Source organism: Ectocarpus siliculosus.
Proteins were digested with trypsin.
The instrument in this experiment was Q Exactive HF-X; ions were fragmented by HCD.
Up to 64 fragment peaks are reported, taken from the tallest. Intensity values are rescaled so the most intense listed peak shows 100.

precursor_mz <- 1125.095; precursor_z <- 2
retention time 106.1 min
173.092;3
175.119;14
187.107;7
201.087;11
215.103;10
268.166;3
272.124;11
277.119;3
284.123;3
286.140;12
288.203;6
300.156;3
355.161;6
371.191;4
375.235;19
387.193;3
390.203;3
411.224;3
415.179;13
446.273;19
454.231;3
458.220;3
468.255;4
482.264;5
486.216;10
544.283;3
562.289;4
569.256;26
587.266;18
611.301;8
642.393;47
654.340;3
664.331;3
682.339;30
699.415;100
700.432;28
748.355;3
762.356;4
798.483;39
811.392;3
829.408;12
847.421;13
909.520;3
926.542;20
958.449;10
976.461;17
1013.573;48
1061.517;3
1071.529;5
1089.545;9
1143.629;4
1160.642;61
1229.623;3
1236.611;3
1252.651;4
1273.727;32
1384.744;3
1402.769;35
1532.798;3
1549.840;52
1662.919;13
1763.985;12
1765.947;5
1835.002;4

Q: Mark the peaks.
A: y1 +R 175.119; y2 +I 288.203; y3 +S 375.235; y4 +A 446.273; y6 +PV 642.393; y7 +G 699.415; y8 +V 798.483; y9 +Q 926.542; y10 +S 1013.573; y11 +F 1160.642; y12 +I 1273.727; y13 +E 1402.769; y14 +F 1549.840; y15 +L 1662.919; y17 +AT 1835.002; b2 +DV 215.103; b3 +A 286.140; b4 +E 415.179; b5 +A 486.216; b6 +T 587.266; b8 +LF 847.421; b9 +E 976.461; b10 +I 1089.545; b11 +F 1236.611; y9-NH3 909.520; y14-NH3 1532.798; b6-H2O 569.256; b7-H2O 682.339; b8-H2O 829.408; b9-H2O 958.449; b10-H2O 1071.529; a2 187.107; AT internal 173.092; AE internal 201.087; PVA internal 268.166; AEA internal 272.124; FE internal 277.119; VAE internal 300.156; VAEA internal 371.191; LFE internal 390.203

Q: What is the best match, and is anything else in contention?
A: DVAEATLFEIFSQVGPVASIR
Confidence: firm
Runners-up: nothing close

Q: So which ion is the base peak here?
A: That's y7 at m/z 699.415, in other words the last 7 residues (GPVASIR), charge 1+.

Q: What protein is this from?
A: Polyadenylate-binding protein (PABP, D8LTD5), residues 52 to 72.

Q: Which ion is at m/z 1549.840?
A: It is y14 at m/z 1549.840: the last 14 residues (FEIFSQVGPVASIR), charge 1+.